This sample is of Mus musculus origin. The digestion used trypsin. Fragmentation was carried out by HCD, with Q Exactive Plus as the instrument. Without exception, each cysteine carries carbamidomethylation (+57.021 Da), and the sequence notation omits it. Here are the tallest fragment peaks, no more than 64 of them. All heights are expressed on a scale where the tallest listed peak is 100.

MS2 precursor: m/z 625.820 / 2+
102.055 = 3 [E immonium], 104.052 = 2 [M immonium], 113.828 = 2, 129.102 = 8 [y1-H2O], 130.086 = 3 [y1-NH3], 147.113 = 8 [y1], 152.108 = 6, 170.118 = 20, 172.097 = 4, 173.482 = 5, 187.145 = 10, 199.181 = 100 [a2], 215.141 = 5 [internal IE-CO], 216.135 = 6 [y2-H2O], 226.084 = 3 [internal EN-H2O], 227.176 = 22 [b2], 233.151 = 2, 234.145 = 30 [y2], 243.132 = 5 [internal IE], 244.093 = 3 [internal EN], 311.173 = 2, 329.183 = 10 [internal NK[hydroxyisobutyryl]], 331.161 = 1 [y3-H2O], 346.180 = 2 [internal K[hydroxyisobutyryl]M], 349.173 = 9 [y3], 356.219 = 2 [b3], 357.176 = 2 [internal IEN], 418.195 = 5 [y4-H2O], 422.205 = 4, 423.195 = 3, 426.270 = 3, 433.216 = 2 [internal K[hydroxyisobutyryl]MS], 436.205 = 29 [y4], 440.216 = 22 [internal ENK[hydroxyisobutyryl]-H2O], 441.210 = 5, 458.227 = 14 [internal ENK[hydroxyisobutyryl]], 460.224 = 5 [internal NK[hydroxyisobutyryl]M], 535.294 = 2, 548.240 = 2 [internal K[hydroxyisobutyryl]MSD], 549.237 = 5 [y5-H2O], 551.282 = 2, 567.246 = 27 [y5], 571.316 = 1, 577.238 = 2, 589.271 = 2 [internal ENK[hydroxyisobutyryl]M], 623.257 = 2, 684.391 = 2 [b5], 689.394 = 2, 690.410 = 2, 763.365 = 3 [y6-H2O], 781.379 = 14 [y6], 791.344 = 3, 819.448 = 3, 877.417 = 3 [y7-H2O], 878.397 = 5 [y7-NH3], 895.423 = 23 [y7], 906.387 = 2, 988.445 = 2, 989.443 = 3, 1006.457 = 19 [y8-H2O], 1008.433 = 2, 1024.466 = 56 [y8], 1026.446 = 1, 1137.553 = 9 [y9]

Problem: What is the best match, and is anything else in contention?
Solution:
1. LIENK[hydroxyisobutyryl]MSDSK [90%]

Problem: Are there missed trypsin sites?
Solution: Zero.

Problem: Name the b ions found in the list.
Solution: b2, b3 and b5.

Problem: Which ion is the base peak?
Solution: m/z 199.181: a2, the first 2 residues (LI), charge 1+, minus CO.